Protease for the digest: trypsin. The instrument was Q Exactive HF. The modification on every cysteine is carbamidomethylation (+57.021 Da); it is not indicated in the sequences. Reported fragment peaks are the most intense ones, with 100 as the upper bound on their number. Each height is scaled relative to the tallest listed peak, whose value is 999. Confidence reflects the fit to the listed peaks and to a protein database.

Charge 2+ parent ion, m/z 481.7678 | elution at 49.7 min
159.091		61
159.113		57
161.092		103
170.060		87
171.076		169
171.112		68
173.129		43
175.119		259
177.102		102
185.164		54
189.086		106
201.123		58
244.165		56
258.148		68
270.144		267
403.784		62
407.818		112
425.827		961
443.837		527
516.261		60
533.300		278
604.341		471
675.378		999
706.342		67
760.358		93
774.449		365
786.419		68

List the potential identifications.
TSVAASTGLR
P(correct): 0.99

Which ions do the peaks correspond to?
161.092 a2+, 171.076 b2-H2O+, 171.112 internal VA, 175.119 y1+, 189.086 b2+, 258.148 y5-H2O++, 270.144 b3-H2O+, 533.300 y5+, 604.341 y6+, 675.378 y7+, 774.449 y8+

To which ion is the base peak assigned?
m/z 675.378 corresponds to y7+, i.e. the last 7 residues (AASTGLR), charge 1+.